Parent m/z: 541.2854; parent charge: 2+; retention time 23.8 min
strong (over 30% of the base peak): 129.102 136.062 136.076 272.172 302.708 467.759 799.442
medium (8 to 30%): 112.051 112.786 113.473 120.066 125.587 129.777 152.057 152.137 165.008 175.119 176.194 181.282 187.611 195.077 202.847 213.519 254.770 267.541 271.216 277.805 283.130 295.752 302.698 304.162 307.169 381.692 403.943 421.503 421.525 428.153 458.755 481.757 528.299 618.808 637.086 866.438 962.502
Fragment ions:
- y_1, 120.066
- imm(Y), 136.076
- y_2, 283.130
- b_8++, 481.757
- b_7, 799.442
- y_7, 866.438
- b_8, 962.502
Candidate sequences:
#1 SKERLNAYT	very likely
Calculated monoisotopic mass: 1080.5564 Da | Error: -0.1 ppm | Explained intensity: 23% | Bond coverage: 3 of 8 | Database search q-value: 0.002 | Source protein: Neuronal membrane glycoprotein M6-a (GPM6A, P51674) | Precursor neutral mass: 1080.556 Da | Order not fixed by the main ion series: S1-K2, E3-A7

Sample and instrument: Organism(s): Homo sapiens. Sample conditions: material: brain tissue, CA1 field of hippocampus; clinical group: Alzheimer's disease (Braak stage III-IV); extract: Fe(III)-IMAC phosphopeptide enrichment. The sample was digested using trypsin. The peptide ions were fragmented by HCD; the mass spectrometer was Q Exactive HF.